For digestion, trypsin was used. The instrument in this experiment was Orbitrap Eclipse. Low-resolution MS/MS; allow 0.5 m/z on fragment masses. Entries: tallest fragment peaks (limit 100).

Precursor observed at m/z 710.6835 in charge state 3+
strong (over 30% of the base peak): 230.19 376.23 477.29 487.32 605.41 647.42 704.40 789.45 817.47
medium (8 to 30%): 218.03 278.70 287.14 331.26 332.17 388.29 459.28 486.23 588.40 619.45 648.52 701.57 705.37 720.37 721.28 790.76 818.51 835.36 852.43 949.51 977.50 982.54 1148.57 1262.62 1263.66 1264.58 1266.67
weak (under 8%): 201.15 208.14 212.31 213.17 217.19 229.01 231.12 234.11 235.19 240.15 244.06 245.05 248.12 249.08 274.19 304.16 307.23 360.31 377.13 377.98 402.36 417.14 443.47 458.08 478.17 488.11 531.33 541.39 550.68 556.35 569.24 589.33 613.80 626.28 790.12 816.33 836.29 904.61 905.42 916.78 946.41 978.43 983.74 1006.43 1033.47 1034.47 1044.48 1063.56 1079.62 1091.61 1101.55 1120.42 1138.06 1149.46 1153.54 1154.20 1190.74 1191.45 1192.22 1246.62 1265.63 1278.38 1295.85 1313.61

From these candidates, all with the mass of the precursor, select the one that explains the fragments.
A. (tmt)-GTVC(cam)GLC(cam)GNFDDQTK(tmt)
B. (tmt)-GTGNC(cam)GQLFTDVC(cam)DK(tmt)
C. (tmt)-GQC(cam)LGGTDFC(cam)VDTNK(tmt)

(tmt)-GTVC(cam)GLC(cam)GNFDDQTK(tmt), labeled A. The number of matched b and y ions is 19 for A, 6 for B and 3 for C.

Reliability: high, 99%
Peaks accounted for: 287.14: b1, 360.31: a2, 376.23: y1, 377.13: y1 isotope, 388.29: b2, 459.28: a3 or y2-H2O, 477.29: y2, 478.17: y2 isotope, 487.32: b3, 588.40: y3-NH3, 589.33: y3-NH3 isotope, 605.41: y3, 619.45: a4, 647.42: b4, 704.40: b5, 705.37: b5 isotope, 720.37: y4, 721.28: y4 isotope, 789.45: a6, 817.47: b6, 818.51: b6 isotope, 835.36: y5, 836.29: y5 isotope, 977.50: b7, 978.43: b7 isotope, 982.54: y6, 1034.47: b8, 1148.57: b9, 1149.46: b9 isotope, 1153.54: y8, 1313.61: y9